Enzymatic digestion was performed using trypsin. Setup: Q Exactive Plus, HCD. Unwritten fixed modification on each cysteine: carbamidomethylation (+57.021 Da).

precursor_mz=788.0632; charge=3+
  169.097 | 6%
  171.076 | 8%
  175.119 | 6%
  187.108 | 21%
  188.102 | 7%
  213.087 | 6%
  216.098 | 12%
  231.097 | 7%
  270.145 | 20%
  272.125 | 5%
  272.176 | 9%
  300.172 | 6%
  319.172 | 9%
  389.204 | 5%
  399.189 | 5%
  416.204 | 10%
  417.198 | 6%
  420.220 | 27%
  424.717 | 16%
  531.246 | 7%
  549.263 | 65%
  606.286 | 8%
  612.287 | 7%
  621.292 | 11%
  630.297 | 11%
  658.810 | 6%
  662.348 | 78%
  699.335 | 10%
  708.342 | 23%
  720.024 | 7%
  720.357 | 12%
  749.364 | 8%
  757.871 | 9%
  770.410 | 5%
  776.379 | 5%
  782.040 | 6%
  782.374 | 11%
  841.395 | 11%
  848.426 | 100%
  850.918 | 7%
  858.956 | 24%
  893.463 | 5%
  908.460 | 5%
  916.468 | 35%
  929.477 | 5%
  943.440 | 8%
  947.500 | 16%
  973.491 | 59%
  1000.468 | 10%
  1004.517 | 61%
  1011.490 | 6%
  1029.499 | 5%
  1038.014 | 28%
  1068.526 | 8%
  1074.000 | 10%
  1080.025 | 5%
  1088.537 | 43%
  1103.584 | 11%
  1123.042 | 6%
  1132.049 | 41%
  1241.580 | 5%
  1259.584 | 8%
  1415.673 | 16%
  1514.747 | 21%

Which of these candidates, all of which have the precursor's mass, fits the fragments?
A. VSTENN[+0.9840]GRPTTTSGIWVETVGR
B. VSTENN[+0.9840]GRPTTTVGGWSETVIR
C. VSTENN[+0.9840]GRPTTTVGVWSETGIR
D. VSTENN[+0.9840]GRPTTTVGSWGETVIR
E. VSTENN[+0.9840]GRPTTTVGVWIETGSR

Candidate E, VSTENN[+0.9840]GRPTTTVGVWIETGSR. Count of matched b and y ions: 13 for A, 17 for B, 23 for C, 17 for D and 26 for E.

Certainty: 98%
Assigned peaks:
169.097	b2-18
175.119	y1
187.108	b2
213.087	int(TE-18)
231.097	int(TE)
270.145	b3-18
272.176	int(WI-28)
300.172	int(WI)
319.172	y3
389.204	a4
399.189	b4-18
416.204	y7-17^2
417.198	b4
420.220	y4
424.717	y7^2
531.246	b5
549.263	y5
621.292	b12-18^2
630.297	b12^2
662.348	y6
699.335	b14-18^2
708.342	b14^2
749.364	b15-17^2
757.871	b15^2
848.426	y7
850.918	b16^2
858.956	y16^2
916.468	y17^2
929.477	y8-18
947.500	y8
973.491	y18^2
1004.517	y9
1029.499	y19-17^2
1038.014	y19^2
1080.025	y20-17^2
1088.537	y20^2
1103.584	y10
1123.042	y21-18^2
1132.049	y21^2
1241.580	b12-18
1259.584	b12
1415.673	b14
1514.747	b15